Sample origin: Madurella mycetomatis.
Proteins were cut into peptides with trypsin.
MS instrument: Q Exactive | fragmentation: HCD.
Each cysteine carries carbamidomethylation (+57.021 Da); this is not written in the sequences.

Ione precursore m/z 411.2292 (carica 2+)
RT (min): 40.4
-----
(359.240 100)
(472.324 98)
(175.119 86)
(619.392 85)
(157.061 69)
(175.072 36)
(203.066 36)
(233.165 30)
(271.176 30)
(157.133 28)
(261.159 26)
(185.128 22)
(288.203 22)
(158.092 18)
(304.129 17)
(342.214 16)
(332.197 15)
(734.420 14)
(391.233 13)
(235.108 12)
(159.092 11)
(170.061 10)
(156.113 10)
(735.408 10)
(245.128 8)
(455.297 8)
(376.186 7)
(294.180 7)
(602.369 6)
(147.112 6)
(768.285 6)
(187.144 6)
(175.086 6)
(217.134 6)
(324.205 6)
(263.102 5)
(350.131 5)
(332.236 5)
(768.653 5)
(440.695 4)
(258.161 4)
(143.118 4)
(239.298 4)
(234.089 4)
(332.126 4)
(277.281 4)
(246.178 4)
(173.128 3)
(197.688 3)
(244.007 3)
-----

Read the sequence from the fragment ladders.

Neutral precursor mass: 820.444 Da, from m/z 411.2292 at charge 2+.

Reading the y ions from the C-terminus, with water plus a proton (19.018) as the start:
y1 175.119: +156.101 = R
y2 288.203: +113.084 = L/I
y3 359.240: +71.037 = A
y4 472.324: +113.084 = L/I
y5 619.392: +147.068 = F
y6 734.420: +115.028 = D
From the last y ion up to MH+: 87.03 = S

The b series goes from the N-terminus, and its starting value is a proton (1.007):
b2 203.066: +202.059 = possibly A + M, or D + S (order not shown)
b3 350.131: +147.065 = F

The peptide assignment is SDFLAIR, for which the calculated mass is 820.444 Da. Telling L from I takes more than these masses.

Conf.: confident, 99%
Annotated peaks: {"359.240": "y3", "472.324": "y4", "175.119": "y1", "619.392": "y5", "175.072": "a2", "203.066": "b2", "233.165": "FL-CO internal", "271.176": "y2-NH3", "157.133": "LA-CO internal", "261.159": "FL internal", "185.128": "LA internal", "288.203": "y2", "158.092": "y1-NH3", "342.214": "y3-NH3", "332.197": "FLA internal", "734.420": "y6", "235.108": "DF-CO internal", "455.297": "y4-NH3", "376.186": "DFL internal", "602.369": "y5-NH3", "263.102": "DF internal", "350.131": "b3", "332.126": "b3-H2O"}